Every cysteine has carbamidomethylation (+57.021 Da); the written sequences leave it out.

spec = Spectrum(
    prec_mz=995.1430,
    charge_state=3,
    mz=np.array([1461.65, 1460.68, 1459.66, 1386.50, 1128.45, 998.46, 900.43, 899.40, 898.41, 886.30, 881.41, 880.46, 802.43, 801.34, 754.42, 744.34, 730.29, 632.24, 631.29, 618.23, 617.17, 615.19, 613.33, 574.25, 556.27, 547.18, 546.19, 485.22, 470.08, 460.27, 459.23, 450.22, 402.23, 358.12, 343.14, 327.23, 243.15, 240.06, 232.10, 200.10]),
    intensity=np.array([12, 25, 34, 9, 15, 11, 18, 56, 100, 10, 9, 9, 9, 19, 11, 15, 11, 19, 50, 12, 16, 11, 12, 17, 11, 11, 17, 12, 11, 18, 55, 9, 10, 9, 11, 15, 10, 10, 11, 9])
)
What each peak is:
898.41,y10
899.40,y10 M+1
459.23,y5
631.29,y7
801.34,y9
632.24,y7 M+1
460.27,y5 M+1
574.25,y6
327.23,y3-H2O
1128.45,y12
744.34,y8
754.42,b8-H2O
556.27,y6-H2O
232.10,y2
402.23,y4
886.30,b9
880.46,y10-H2O
802.43,y9 M+1
450.22,y10^2
200.10,b2
358.12,a4
Peptide: QAVSESGLNLDELLEQEDDPGLGN(deam)GGLGR
Confidence: 0.90
Formula: C123H199N35O51
Monoisotopic mass: 2982.4054 Da
Explained intensity: 64%
Cleavages seen: 11 of 28
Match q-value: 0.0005
Protein match: Alpha-1,4 glucan phosphorylase (Tery_3694, Q10YB9)
Neutral mass: 2982.407 Da

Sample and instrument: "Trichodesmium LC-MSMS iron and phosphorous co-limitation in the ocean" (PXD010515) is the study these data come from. The sample was obtained from Trichodesmium erythraeum IMS101. Recorded for this sample: strain: IMS101. The sample was digested using trypsin. Source instrument: Orbitrap Fusion. Low-resolution MS/MS; allow 0.5 m/z on fragment masses.